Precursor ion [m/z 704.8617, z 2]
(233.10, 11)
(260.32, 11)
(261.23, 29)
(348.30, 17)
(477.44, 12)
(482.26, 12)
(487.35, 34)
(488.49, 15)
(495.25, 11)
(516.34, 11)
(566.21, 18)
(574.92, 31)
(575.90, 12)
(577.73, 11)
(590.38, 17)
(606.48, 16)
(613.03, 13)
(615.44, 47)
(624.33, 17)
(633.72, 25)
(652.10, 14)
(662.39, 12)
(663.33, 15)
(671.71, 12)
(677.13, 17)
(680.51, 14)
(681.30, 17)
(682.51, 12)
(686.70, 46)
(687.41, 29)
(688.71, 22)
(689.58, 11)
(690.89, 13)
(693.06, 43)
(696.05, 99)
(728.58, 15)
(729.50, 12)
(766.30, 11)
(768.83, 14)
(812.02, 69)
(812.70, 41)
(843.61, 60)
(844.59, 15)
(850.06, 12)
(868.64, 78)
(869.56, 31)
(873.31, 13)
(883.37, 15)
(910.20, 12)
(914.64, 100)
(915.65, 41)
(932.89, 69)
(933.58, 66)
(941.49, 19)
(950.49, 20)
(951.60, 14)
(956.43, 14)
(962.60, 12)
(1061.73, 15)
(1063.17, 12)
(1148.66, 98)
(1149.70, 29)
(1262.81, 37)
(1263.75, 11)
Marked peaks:
233.10 a2+
260.32 y2+
261.23 b2+
348.30 b3+
487.35 y4+
495.25 b4+
566.21 b5+
574.92 y10++
615.44 y5+
663.33 b6-H2O+
681.30 b6+
696.05 p-H2O++
728.58 y6+
843.61 y7+
844.59 y7+ isotope
914.64 y8+
915.65 y8+ isotope
1061.73 y9+
1148.66 y10+
1262.81 b11+
1263.75 b11+ isotope
Candidate: MESFADIQNLIK [99%]
Molecular formula: C62H101N15O20S; Calculated mass: 1407.7068 Da; Intensity explained: 43%; Bonds covered: 9 of 11; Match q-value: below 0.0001; Order not shown by the fragments: M1-E2, N9-L10

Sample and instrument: Organisms in this study: Bathymodiolus thermophilus and Bathymodiolus azoricus. Protease for the digest: trypsin. Fragment m/z values are accurate only to about 0.5.